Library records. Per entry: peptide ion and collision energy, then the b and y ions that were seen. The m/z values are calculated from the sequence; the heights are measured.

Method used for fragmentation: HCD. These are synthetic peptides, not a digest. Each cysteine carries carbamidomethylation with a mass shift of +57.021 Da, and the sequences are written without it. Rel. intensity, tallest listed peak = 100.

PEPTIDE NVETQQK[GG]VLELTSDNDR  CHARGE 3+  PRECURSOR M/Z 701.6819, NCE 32
175.119 26% <y1>;
214.119 39% <b2>;
343.161 16% <b3>;
404.189 30% <y3>;
410.693 2% <y7²⁺>;
444.209 8% <b4>;
471.736 5% <b7²⁺>;
519.216 17% <y4>;
572.267 3% <b5>;
606.248 58% <y5>;
700.326 10% <b6>;
702.360 4% <y11²⁺>;
707.295 100% <y6>;
766.389 3% <y12²⁺>;
820.380 70% <y7>;
942.464 8% <b7>;
949.422 69% <y8>;
1041.532 6% <b8>;
1062.506 68% <y9>;
1161.575 25% <y10>;
1403.713 8% <y11>;
1531.771 4% <y12>

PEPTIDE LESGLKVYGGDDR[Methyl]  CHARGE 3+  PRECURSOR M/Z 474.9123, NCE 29
189.135 13% <y1>;
243.134 32% <b2>;
304.162 29% <y2>;
348.651 2% <y6²⁺>;
387.187 3% <b4>;
419.188 1% <y3>;
462.233 16% <y8²⁺>;
474.263 10% <b9²⁺>;
476.210 6% <y4>;
518.775 3% <y9²⁺>;
533.231 36% <y5>;
547.285 7% <y10²⁺>;
590.801 100% <y11²⁺>;
655.323 42% <y12²⁺>;
696.295 63% <y6>;
727.435 4% <b7>;
795.363 43% <y7>;
923.458 10% <y8>

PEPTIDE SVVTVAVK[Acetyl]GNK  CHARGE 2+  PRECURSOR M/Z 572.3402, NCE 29
147.113 34% <y1>;
187.108 86% <b2>;
261.156 3% <y2>;
286.176 24% <b3>;
318.177 18% <y3>;
379.232 5% <y7²⁺>;
387.224 14% <b4>;
479.290 8% <y9²⁺>;
486.292 5% <b5>;
488.283 23% <y4>;
557.329 2% <b6>;
587.351 27% <y5>;
658.388 84% <y6>;
757.457 51% <y7>;
858.504 100% <y8>;
957.573 63% <y9>

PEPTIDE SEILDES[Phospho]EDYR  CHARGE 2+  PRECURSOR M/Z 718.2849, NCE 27
175.119 5% <y1>;
217.082 100% <b2>;
330.166 66% <b3>;
338.182 29% <y2>;
443.250 8% <b4>;
453.209 8% <y3>;
553.706 9% <y8²⁺>;
558.277 4% <b5>;
582.252 4% <y4>;
610.248 18% <y9²⁺>;
749.250 12% <y5>;
878.293 9% <y6>;
993.320 69% <y7>;
1106.404 63% <y8>;
1219.488 19% <y9>

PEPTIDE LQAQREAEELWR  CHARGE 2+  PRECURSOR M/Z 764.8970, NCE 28
175.119 100% <y1>;
242.150 42% <b2>;
313.187 13% <b3>;
361.198 25% <y2>;
474.282 76% <y3>;
528.259 15% <b9²⁺>;
597.347 17% <b5>;
603.325 65% <y4>;
644.326 12% <y10²⁺>;
677.841 17% <b11²⁺>;
708.355 12% <y11²⁺>;
726.389 29% <b6>;
732.367 29% <y5>;
803.405 42% <y6>;
926.469 67% <b8>;
932.447 29% <y7>;
1055.512 79% <b9>;
1168.596 59% <b10>;
1354.675 70% <b11>

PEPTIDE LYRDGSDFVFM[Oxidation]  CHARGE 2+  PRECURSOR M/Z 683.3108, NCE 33
166.053 91% <y1>;
313.122 100% <y2>;
404.185 2% <b7²⁺>;
412.190 2% <y3>;
433.256 3% <b3>;
477.719 2% <b8²⁺>;
548.283 2% <b4>;
692.336 1% <b6>;
807.363 39% <b7>;
954.432 36% <b8>;
1053.500 38% <b9>;
1200.568 12% <b10>

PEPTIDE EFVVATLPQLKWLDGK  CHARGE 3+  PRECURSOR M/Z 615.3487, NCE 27
147.113 1% <y1>;
204.134 12% <y2>;
277.118 27% <b2>;
319.161 3% <y3>;
376.187 13% <b3>;
430.255 2% <y7²⁺>;
432.245 1% <y4>;
475.255 2% <b4>;
542.811 40% <y9²⁺>;
546.292 1% <b5>;
599.353 15% <y10²⁺>;
618.325 3% <y5>;
649.877 40% <y11²⁺>;
685.396 100% <y12²⁺>;
734.930 65% <y13²⁺>;
746.420 3% <y6>;
784.464 28% <y14²⁺>;
859.504 2% <y7>;
1084.615 22% <y9>;
1197.699 1% <y10>

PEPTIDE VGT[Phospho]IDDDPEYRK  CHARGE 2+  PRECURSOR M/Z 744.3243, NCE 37
147.113 2% <y1>;
157.097 3% <b2>;
303.214 3% <y2>;
338.111 9% <b3>;
404.203 1% <y6²⁺>;
461.717 2% <y7²⁺>;
466.277 17% <y3>;
519.230 2% <y8²⁺>;
575.772 2% <y9²⁺>;
595.320 2% <y4>;
692.373 100% <y5>;
807.400 14% <y6>;
922.427 12% <y7>;
1037.453 37% <y8>;
1150.537 7% <y9>

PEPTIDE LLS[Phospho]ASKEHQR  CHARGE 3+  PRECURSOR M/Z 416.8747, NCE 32
175.119 59% <y1>;
220.622 10% <y3²⁺>;
227.175 16% <b2>;
303.178 31% <y2>;
349.191 26% <y5²⁺>;
392.707 39% <y6²⁺>;
428.225 26% <y7²⁺>;
440.236 92% <y3>;
511.724 5% <y8²⁺>;
569.279 100% <y4>;
697.374 24% <y5>;
784.406 23% <y6>;
855.443 5% <y7>

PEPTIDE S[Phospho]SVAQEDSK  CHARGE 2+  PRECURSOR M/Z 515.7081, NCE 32
147.113 18% <y1>;
234.145 36% <y2>;
349.172 9% <y3>;
354.106 9% <b3>;
388.693 3% <y7²⁺>;
432.209 2% <y8²⁺>;
478.214 12% <y4>;
606.273 21% <y5>;
677.310 100% <y6>;
776.378 10% <y7>;
863.411 7% <y8>

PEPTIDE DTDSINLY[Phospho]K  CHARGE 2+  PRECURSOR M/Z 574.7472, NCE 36
147.113 12% <y1>;
217.082 28% <b2>;
332.109 8% <b3>;
390.142 100% <y2>;
419.141 7% <b4>;
503.227 39% <y3>;
617.269 51% <y4>;
730.354 15% <y5>;
817.386 20% <y6>;
932.412 18% <y7>

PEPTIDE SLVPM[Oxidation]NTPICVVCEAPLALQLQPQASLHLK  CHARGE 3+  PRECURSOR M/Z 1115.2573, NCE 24
201.123 54% <b2>;
300.192 23% <b3>;
397.256 8% <y3>;
759.371 15% <b7>;
828.993 31% <y15²⁺>;
893.520 100% <y8>;
1021.579 31% <y9>;
1134.663 31% <y10>;
1262.722 15% <y11>;
1293.201 38% <y23²⁺>;
1375.806 8% <y12>;
1522.790 31% <y27²⁺>;
1656.979 15% <y15>

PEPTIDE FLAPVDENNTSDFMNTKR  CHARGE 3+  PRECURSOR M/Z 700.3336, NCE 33
175.119 30% <y1>;
261.160 100% <b2>;
303.214 5% <y2>;
325.176 3% <y5²⁺>;
332.197 12% <b3>;
398.710 9% <y6²⁺>;
404.262 10% <y3>;
518.305 30% <y4>;
607.285 3% <y10²⁺>;
649.345 21% <y5>;
664.307 8% <y11²⁺>;
728.828 8% <y12²⁺>;
786.341 34% <y13²⁺>;
796.413 45% <y6>;
835.876 19% <y14²⁺>;
884.402 52% <y15²⁺>;
911.440 35% <y7>;
919.921 33% <y16²⁺>;
998.472 52% <y8>;
1099.520 29% <y9>;
1213.563 15% <y10>;
1327.606 15% <y11>;
1571.675 5% <y13>